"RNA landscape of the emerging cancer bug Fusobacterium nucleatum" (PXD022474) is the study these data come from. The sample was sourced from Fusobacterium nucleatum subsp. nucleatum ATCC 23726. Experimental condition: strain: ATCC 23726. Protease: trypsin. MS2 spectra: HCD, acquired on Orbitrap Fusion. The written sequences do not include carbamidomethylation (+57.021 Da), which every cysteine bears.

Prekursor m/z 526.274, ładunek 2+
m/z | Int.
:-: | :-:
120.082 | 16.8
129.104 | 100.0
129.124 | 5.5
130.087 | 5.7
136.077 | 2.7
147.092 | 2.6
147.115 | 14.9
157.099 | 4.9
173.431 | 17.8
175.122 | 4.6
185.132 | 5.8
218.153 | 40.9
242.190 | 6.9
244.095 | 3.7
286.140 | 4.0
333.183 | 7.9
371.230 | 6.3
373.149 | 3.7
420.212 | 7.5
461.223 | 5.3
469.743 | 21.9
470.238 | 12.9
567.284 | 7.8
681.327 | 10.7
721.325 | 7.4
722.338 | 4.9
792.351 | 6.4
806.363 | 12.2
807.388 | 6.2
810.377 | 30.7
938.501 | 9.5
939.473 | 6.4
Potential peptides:
* IKENFSN[Deamidated]AK	0.99
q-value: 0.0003
Protein match: Pyridoxal-phosphate dependent protein (srpG2, D5RAF5)
Protein positions: 196-204
Species: Fusobacterium nucleatum
Order not shown by the fragments: none
Ions assigned: 147.12 -> y1+, 218.15 -> y2+, 333.18 -> y3+, 420.21 -> y4+, 567.28 -> y5+, 681.33 -> y6+, 810.38 -> y7+, 469.74 -> y8++, 242.19 -> b2+, 371.23 -> b3+, 129.10 -> y1-H2O+, 130.09 -> y1-NH3+, 792.35 -> y7-H2O+, 461.22 -> y8-NH3++, 244.10 -> internal EN, 120.08 -> Imm-F